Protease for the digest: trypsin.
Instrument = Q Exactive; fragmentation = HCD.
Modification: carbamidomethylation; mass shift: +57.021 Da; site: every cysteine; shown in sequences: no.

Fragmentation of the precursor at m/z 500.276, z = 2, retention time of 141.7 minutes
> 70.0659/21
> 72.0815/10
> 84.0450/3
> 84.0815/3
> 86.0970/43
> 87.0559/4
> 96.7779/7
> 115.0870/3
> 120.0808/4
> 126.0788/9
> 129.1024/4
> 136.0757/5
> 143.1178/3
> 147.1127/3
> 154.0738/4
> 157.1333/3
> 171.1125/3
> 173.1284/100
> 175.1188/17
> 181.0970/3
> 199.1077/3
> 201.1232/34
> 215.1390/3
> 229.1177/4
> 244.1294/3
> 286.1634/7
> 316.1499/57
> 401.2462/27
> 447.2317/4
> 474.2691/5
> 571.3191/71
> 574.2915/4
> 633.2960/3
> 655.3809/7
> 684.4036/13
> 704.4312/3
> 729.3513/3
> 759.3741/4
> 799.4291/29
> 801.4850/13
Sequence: SLDIPALDR (85%) or SLDLPALDR (10%)
The I/L forms fit the peaks equally well.
Intensity explained: 73% | Order not shown by the fragments: S1-L2, A6-D8
Peak identities for the leading candidate: imm P = 70.0659 | imm L/I = 86.0970 | a2 = 173.1284 | y1 = 175.1188 | b2 = 201.1232 | int LD = 229.1177 | y5²⁺ = 286.1634 | b3 = 316.1499 | y4 = 474.2691 | y5 = 571.3191 | y6 = 684.4036 | y7 = 799.4291